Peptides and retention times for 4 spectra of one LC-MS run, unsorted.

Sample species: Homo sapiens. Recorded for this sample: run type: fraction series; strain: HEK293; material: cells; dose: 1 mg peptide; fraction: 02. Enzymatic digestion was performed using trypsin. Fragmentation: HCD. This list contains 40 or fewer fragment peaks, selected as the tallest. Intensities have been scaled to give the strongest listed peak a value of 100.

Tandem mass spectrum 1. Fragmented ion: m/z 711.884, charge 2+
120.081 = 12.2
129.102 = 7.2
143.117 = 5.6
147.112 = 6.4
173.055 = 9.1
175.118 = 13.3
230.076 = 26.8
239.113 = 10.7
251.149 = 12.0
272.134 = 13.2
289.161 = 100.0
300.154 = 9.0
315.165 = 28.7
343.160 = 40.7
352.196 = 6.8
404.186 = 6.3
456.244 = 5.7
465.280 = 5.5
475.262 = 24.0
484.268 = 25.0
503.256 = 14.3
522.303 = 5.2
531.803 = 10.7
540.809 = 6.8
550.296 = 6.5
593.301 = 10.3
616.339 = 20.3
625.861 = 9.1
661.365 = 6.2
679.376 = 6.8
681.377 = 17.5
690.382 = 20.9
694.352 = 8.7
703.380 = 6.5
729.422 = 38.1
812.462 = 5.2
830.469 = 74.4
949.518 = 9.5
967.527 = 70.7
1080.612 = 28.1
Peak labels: 175.118 y1 +R, 289.161 y2 +N, 404.186 y3 +D, 503.256 y4 +V, 616.339 y5 +I, 729.422 y6 +L, 830.469 y7 +T, 967.527 y8 +H, 484.268 y8 2+, 1080.612 y9 +I, 540.809 y9 2+, 625.861 y11 2+ +GI, 173.055 b1 +[Carbamyl]-E, 230.076 b2 +G, 343.160 b3 +I, 456.244 b4 +I, 593.301 b5 +H, 694.352 b6 +T, 272.134 y2-NH3, 812.462 y7-H2O, 949.518 y8-H2O, 475.262 y8-H2O 2+, 531.803 y9-H2O 2+, 315.165 a3, 239.113 internal HT, 251.149 internal IH, 352.196 internal IHT, 465.280 internal IIHT
Top candidate: [Carbamyl]-EGIIHTLIVDNR
Reliability: firm, 99%
Lower-ranked matches: -
Recorded at 83.9 min

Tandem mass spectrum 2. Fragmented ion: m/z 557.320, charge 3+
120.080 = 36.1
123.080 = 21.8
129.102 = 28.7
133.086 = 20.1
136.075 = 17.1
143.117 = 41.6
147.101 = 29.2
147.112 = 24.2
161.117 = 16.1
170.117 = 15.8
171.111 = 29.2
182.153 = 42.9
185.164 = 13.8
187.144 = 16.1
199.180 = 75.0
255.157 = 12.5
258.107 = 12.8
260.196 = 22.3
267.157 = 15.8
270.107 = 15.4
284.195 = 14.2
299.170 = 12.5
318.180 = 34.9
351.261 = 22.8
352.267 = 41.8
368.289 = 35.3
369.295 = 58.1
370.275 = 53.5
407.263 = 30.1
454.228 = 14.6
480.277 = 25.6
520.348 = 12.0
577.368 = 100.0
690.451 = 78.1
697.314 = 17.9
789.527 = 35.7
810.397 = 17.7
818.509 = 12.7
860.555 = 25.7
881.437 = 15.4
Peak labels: 147.112 y1 +K, 260.196 y2 +L, 407.263 y3 +F, 520.348 y4 +I, 577.368 y5 +G, 690.451 y6 +L, 789.527 y7 +V, 860.555 y8 +A, 171.111 b2 +AV, 299.170 b3 +Q, 697.314 b7, 810.397 b8 +L, 881.437 b9 +A, 129.102 y1-H2O, 143.117 a2, 258.107 internal QQ[Deamidated], 270.107 internal PDG, 284.195 internal LAV, 318.180 internal GIF, 454.228 internal VQQ[Deamidated]P, 120.080 imm. F
Top candidate: AVQQ[Deamidated]PDGLAVLGIFLK
Reliability: good, 90%
Lower-ranked matches: AVQ[Deamidated]QPDGLAVLGIFLK [speculative, 5%]
Same sequence; the site is what is uncertain.
Recorded at 158.0 min

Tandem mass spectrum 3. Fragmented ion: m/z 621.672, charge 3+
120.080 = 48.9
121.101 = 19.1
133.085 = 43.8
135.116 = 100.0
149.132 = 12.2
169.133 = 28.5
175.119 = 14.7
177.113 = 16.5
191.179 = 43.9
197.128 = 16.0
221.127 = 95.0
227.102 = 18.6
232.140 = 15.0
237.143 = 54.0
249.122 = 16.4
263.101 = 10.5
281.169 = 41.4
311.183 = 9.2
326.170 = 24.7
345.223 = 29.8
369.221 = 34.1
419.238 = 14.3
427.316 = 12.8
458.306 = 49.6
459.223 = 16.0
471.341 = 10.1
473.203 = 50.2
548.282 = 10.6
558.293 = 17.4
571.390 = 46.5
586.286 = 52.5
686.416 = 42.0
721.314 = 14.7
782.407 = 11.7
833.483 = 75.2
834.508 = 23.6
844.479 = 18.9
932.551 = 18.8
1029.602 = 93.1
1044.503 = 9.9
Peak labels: 175.119 y1 +R, 232.140 y2 +G, 345.223 y3 +L, 458.306 y4 +L, 571.390 y5 +I, 686.416 y6 +D, 833.483 y7 +F, 932.551 y8 +V, 1029.602 y9 +P, 249.122 b2 +TF, 721.314 b6, 221.127 a2, 169.133 internal PV-CO, 197.128 internal PV, 227.102 internal PE, 263.101 internal FD, 326.170 internal PEV, 459.223 internal PVFD, 473.203 internal PEVM[Oxidation], 586.286 internal PEVM[Oxidation]I, 120.080 imm. F
Top candidate: TFPEVM[Oxidation]IPVFDILLGR
Reliability: firm, 99%
Lower-ranked matches: -
Recorded at 187.0 min

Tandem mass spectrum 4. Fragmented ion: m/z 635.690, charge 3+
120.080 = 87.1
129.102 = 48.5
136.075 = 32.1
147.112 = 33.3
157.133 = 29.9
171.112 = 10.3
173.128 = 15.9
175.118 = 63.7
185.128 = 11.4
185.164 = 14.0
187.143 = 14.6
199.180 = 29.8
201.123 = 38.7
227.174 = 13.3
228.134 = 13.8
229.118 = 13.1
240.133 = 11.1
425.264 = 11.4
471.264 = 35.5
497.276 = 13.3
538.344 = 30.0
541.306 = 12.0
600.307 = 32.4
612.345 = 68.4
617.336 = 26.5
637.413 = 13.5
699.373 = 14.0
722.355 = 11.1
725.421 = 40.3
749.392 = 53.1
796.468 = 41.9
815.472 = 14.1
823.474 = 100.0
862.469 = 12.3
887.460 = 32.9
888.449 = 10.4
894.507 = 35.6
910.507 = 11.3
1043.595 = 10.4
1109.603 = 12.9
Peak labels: 175.118 y1 +R, 425.264 y3 +LH, 538.344 y4 +L, 637.413 y5 +V, 823.474 y7 +GE, 894.507 y8 +A, 1109.603 y10 +NT, 541.306 b4, 612.345 b5 +A, 725.421 b6 +L, 796.468 b7 +A, 910.507 b8 +N, 497.276 b9-H2O 2+, 157.133 internal IA-CO, 185.128 internal IA, 199.180 internal LI-CO, 201.123 internal DL-CO, 227.174 internal LI, 229.118 internal DL
Top candidate: [Carbamyl]-RDLIALANTAGEVLLHR
Reliability: firm, 99%
Lower-ranked matches: -
Recorded at 148.7 min